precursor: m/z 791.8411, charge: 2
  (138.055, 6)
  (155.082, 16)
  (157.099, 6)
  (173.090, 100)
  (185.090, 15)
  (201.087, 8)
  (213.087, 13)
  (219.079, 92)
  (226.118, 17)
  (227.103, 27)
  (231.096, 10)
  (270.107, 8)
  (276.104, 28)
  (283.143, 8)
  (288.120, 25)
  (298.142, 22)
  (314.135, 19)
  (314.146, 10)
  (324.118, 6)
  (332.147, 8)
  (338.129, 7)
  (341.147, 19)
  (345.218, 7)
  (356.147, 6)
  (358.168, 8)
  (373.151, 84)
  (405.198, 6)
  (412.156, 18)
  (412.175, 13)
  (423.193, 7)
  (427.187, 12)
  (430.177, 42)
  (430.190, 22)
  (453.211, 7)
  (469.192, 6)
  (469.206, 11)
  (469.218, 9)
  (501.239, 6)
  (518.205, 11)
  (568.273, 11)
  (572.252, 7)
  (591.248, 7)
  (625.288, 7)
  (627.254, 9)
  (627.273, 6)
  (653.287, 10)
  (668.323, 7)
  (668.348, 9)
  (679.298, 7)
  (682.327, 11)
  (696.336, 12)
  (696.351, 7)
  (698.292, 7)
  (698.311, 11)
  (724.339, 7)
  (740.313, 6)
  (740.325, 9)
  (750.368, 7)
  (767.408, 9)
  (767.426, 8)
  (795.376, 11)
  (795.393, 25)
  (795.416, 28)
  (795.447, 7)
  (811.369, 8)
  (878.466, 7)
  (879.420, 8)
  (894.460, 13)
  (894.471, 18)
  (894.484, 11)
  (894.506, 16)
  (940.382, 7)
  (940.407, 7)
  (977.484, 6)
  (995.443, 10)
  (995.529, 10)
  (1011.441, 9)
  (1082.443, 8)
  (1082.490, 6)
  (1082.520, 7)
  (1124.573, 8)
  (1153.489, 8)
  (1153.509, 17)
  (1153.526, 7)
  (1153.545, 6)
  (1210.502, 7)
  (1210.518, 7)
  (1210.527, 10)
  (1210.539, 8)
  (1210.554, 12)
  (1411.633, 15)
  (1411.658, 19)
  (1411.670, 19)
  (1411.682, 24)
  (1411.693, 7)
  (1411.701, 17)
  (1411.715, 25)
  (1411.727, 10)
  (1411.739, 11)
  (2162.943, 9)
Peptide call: SPEPEAEAEAAAGPGPC
Match confidence: 99%
Not ruled out: n/a
Monoisotopic mass: 1581.6617 Da | Precursor error: +3.8 ppm | Intensity explained: 29% | Backbone bonds with an ion: 10 of 16 | Protein: Sequestosome-1 (SQSTM1, Q13501) | Species: Homo sapiens | Measured neutral mass: 1581.668 Da | Residues whose order the peaks leave open: S1-P2, P4-E7, A8-E9, P16-C17
Fragment assignments:
mz,ion
157.099,a2
185.090,b2
219.079,y2
226.118,internal AGP
276.104,y3
283.143,internal AGPG
298.142,internal PEA
314.135,b3
356.147,internal EPE
373.151,y4
430.177,y5
572.252,y7
740.313,b7
940.382,b9
1011.441,b10
1082.443,b11
1153.509,b12
1210.518,b13
Probably co-isolated: VPQDQGGLVTETADPG/2 at m/z 792.38, with y3 288.120, b5 568.273, b9 894.471, b14 1411.670

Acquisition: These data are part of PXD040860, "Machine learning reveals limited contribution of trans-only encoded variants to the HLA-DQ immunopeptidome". The sample was sourced from Homo sapiens. Experimental condition: run type: fraction series; strain: IHW09090; material: HLA-homozygous B lymphoblastoid cells; medium: RPMI with 15% fetal bovine serum and sodium pyruvate; extract: HLA-DQ-bound peptides (SPVL3 antibody affinity eluate); fraction: RP-HPLC fraction 18. No protease was used to prepare these peptides. Instrument of acquisition: TripleTOF 5600.